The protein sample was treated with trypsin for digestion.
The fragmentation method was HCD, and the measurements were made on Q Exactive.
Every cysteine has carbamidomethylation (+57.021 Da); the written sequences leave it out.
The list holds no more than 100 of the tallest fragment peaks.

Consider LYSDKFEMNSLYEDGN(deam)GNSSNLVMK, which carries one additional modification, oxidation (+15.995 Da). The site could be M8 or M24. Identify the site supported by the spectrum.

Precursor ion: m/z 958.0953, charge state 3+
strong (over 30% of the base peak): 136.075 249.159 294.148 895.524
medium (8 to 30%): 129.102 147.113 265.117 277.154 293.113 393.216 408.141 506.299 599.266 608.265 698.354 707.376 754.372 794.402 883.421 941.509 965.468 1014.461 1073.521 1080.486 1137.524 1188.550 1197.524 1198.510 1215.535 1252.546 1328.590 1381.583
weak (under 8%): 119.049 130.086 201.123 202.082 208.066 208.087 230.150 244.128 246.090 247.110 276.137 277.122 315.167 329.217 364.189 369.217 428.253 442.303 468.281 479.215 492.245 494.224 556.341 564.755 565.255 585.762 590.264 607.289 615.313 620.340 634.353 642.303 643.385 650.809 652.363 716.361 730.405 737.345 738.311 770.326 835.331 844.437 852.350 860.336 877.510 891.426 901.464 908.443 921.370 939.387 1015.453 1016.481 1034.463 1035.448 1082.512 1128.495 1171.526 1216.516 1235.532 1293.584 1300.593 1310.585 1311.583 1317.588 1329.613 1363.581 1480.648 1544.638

The assignment to M24 agrees with y2 at 294.148, y3 at 393.216 and y11 at 1137.524, while the assignment to M8 does not. With the modification at M24, the peptide reads LYSDKFEMNSLYEDGN(deam)GNSSNLVM(ox)K.

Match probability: 99%
Matched peaks: Imm-Y at 136.075; a2 at 249.159; y2 at 294.148; y3 at 393.216; b2 at 277.154; y11 at 1137.524; y1-H2O at 129.102; y12 at 1252.546; y9 at 965.468; b10 at 1215.535; y7 at 794.402; y10 at 1080.486; b10++ at 608.265; b10-H2O++ at 599.266; y6 at 707.376; y11-CH4SO at 1073.521; y21-H2O++ at 1188.550; b10-NH3 at 1198.510; b8 at 1014.461; b7 at 883.421; b6 at 754.372; internal-YE-CO at 265.117; internal-YE at 293.113; y1 at 147.113; y21++ at 1197.524; y4 at 506.299; y13 at 1381.583; internal-YED at 408.141; b9 at 1128.495; y5 at 620.340; y7-CH4SO at 730.405; y13-CH4SO at 1317.588; y14 at 1544.638; internal-NS at 202.082; y2-CH4SO at 230.150; y8 at 908.443; internal-NSL at 315.167; b11-NH3 at 1311.583; y2-H2O at 276.137; y4-CH4SO at 442.303; b4 at 479.215; b9++ iso1 at 565.255; y12-NH3 at 1235.532; b11-H2O at 1310.585; internal-VM(ox) at 247.110; internal-SL at 201.123; internal-DK at 244.128; b3 at 364.189; y3-CH4SO at 329.217; y1-NH3 at 130.086; b9++ at 564.755; internal-YSDK at 494.224; y8-NH3 at 891.426; y2-NH3 at 277.122; y14-CH4SO at 1480.648; y5-CH4SO at 556.341; internal-MN at 246.090; b24++ at 1363.581; b6-NH3 at 737.345